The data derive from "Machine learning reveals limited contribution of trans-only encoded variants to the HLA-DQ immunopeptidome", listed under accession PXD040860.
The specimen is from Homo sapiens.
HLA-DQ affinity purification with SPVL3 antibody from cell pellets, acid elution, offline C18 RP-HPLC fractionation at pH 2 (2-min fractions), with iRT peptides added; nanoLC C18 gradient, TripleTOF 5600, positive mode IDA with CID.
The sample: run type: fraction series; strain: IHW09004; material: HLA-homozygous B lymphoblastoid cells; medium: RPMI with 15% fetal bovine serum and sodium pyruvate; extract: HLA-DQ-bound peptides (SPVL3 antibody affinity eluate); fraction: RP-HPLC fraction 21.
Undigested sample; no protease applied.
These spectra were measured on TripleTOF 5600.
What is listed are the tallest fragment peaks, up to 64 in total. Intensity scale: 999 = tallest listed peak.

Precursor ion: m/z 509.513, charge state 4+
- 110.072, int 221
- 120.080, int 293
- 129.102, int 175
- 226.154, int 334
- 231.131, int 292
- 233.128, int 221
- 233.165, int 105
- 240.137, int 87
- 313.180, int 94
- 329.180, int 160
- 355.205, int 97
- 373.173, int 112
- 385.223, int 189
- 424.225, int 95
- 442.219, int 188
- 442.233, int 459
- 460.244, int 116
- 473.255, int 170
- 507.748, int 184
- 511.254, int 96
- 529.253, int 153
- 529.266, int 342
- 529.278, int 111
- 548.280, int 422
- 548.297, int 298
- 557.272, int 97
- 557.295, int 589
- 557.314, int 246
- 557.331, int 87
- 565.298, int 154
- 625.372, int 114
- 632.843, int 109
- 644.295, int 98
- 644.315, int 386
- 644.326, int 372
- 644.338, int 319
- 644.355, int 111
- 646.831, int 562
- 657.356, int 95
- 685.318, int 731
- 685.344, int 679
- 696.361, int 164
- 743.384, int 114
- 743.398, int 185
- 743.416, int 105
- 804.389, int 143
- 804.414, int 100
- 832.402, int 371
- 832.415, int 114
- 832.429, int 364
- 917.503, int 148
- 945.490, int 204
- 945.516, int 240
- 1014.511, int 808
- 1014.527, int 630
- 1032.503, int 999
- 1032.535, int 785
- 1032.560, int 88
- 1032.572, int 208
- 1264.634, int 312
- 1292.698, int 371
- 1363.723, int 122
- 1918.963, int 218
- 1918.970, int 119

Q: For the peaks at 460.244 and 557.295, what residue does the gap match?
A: Spacing 97.051 -> proline (P), residue mass 97.053.

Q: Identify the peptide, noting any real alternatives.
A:
* RVEYHFLSPYVSPKESP (confidence 99%)

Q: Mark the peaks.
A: 110.072 = imm H, 120.080 = b2-NH3^2+, 385.223 = b3, 442.233 = y4-H2O, 460.244 = y4, 473.255 = b7^2+, 548.280 = b4, 557.295 = y5, 565.298 = b9^2+, 644.326 = y6, 646.831 = b10^2+, 685.344 = b5, 696.361 = b11^2+, 743.398 = y7, 832.415 = b6, 917.503 = a7, 945.490 = b7, 1014.511 = b8-H2O, 1032.535 = b8

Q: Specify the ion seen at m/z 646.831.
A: The annotation at m/z 646.831 is b10^2+, which stands for the first 10 residues (RVEYHFLSPY), charge 2+.

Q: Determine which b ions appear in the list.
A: b3, b4, b5, b6, b7, b8, b9, b10 and b11.